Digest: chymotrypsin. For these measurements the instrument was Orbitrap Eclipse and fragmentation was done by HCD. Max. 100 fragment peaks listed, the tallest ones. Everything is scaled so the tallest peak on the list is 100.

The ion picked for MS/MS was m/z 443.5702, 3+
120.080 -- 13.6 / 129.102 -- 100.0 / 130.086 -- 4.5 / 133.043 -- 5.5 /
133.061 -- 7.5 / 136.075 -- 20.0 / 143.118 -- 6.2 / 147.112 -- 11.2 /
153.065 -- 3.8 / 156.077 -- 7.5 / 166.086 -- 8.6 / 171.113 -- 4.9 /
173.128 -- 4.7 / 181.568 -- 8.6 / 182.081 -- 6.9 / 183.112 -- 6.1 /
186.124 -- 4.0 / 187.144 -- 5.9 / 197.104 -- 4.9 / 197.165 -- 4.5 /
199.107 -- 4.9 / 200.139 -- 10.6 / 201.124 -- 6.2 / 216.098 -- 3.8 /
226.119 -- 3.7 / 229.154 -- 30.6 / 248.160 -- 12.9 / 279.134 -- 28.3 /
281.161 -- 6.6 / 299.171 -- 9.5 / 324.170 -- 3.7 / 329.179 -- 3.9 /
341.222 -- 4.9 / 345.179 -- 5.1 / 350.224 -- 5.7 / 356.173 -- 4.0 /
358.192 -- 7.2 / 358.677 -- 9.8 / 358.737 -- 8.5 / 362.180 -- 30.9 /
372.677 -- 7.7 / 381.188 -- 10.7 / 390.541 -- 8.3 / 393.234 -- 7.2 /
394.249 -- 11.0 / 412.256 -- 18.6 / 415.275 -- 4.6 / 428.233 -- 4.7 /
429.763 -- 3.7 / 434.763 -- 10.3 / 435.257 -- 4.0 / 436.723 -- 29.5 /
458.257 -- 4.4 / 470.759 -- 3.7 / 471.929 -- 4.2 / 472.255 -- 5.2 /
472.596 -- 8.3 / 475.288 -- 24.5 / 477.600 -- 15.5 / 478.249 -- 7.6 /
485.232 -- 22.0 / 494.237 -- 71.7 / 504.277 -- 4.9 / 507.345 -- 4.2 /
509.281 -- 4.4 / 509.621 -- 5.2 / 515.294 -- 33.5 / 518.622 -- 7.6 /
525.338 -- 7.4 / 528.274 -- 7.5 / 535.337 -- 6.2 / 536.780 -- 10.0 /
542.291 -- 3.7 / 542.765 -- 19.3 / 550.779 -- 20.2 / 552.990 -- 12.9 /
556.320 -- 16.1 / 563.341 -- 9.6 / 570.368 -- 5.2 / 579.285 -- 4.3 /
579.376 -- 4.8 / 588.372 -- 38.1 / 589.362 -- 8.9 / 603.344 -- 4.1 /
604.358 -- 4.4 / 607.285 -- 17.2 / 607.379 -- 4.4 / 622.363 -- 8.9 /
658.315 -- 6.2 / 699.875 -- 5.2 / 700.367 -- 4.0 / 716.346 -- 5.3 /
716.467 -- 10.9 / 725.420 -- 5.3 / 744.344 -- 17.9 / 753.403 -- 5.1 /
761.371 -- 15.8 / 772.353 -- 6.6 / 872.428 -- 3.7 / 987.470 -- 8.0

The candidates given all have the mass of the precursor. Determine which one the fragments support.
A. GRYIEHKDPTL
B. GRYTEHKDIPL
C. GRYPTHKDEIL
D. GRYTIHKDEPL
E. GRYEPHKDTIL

Choice B (GRYTEHKDIPL).

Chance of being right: 0.99
Peak labels: 229.154 -> y2, 607.285 -> b5, 744.344 -> b6, 372.677 -> b6++, 436.723 -> b7++, 987.470 -> b8, 494.237 -> b8++, 550.779 -> b9++, 197.104 -> b2-NH3, 485.232 -> b8-H2O++, 716.346 -> a6, 381.188 -> internal HKD, 136.075 -> Imm-Y